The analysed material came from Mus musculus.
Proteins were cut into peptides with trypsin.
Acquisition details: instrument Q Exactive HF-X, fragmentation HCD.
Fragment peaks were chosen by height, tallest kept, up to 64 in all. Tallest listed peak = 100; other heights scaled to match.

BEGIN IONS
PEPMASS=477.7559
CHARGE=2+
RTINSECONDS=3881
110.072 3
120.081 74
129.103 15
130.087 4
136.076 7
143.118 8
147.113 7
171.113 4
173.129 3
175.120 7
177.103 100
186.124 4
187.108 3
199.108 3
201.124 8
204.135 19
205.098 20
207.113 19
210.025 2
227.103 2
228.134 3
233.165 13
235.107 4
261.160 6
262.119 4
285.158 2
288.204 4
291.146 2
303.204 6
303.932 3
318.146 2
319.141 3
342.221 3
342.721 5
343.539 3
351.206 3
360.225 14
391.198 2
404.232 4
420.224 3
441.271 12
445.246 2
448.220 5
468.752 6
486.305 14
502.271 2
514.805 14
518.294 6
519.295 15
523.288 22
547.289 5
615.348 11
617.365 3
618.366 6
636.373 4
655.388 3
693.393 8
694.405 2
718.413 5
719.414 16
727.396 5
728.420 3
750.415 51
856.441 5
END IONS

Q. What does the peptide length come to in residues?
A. A total of 10 residues.

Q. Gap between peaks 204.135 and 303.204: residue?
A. A residue mass of 99.068, that of valine (V), matches the observed gap of 99.069.

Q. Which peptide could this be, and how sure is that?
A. GFGGIYGVGK - 0.99

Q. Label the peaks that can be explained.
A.
120.081,imm F
129.103,y1-H2O
130.087,y1-NH3
136.076,imm Y
143.118,GI-CO internal
147.113,y1
171.113,GI internal
177.103,a2
186.124,y2-H2O
187.108,y2-NH3
204.135,y2
205.098,b2
228.134,GGI internal
262.119,b3
291.146,a4
303.204,y3
319.141,b4
360.225,y4
391.198,GGIY internal
468.752,prec-H2O(2+)
523.288,y5
636.373,y6
693.393,y7
750.415,y8

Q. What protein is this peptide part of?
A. Probable aminopeptidase NPEPL1 (Npepl1, Q6NSR8), residues 224 to 233.